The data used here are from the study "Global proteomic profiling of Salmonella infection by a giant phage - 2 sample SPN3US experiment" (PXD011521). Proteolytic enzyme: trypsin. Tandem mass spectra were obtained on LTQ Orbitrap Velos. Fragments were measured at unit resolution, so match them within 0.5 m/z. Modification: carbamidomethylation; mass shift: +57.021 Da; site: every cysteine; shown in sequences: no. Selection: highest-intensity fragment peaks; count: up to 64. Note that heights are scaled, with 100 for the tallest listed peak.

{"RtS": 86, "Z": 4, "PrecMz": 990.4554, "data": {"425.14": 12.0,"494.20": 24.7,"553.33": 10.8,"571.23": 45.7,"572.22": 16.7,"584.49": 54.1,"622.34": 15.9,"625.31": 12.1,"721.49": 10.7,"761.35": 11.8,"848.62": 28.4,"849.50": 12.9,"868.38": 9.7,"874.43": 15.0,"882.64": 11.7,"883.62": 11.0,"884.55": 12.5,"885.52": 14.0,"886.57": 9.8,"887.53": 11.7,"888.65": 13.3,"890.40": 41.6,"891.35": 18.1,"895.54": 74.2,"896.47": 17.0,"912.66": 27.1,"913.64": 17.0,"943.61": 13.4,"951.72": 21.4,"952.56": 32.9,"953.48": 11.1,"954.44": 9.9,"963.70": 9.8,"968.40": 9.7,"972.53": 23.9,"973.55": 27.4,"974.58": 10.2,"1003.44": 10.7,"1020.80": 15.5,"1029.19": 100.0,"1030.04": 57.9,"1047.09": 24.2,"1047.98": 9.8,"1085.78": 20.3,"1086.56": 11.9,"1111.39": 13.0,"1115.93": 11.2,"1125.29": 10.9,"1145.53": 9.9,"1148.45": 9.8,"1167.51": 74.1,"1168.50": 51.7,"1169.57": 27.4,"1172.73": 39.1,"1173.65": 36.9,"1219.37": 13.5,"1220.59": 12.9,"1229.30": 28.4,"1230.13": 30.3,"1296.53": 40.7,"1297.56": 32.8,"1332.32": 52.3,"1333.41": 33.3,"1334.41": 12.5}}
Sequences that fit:
1. EVTIQPGCSSGQACENALPVTYSNVEPSDFVQTFAR (prob. 90%)
Modifications: only the fixed ones
Formula: C169H260N46O60S2
Precursor error: -5.7 ppm
Matched intensity: 39%
Bonds covered: 9 of 35
Residues whose order the peaks leave open: E1-Q5, P6-S9, S10-A17, P19-V25, P27-D29, F30-V31, T33-R36
Fragment annotation:
  494.20 y4
  622.34 y5
  868.38 y7
  1167.51 y10
  584.49 y10++
  1296.53 y11
  1029.19 y18++
  1085.78 y19++
  571.23 b5
  972.53 b9
  1332.32 b25++
  425.14 b4-H2O
  553.33 b5-H2O
  572.22 b5 isotope
  1168.50 y10 isotope
  1297.56 y11 isotope